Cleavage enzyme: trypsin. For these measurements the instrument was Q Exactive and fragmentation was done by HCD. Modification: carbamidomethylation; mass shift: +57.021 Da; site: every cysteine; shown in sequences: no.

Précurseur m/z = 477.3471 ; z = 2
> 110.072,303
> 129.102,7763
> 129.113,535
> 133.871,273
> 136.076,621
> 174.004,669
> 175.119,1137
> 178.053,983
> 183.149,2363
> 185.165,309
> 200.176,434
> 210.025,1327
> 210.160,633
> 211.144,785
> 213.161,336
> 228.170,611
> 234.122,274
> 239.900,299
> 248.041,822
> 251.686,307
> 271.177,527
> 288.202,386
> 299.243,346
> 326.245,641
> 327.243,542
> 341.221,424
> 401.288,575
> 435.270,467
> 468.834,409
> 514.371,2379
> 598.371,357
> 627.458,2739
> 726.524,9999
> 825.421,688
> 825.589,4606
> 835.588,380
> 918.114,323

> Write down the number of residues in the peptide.
Peptide length = 8 residues.

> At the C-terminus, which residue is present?
Arginine, symbol R.

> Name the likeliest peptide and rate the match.
KVVILLLR
Reliability: 0.99
Also possible: none close

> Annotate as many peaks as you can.
imm(R) at 129.113; y(1) at 175.119; VI-CO internal at 185.165; a(2) at 200.176; b(2)-H2O at 210.160; b(2)-NH3 at 211.144; VI internal at 213.161; b(2) at 228.170; y(2)-NH3 at 271.177; y(2) at 288.202; a(3) at 299.243; VIL internal at 326.245; b(3) at 327.243; y(3) at 401.288; precursor-NH3^2 at 468.834; y(4) at 514.371; y(5) at 627.458; y(6) at 726.524; y(7) at 825.589

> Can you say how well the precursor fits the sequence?
m/z calculated: 477.3471. Resulting error: -0.1 ppm.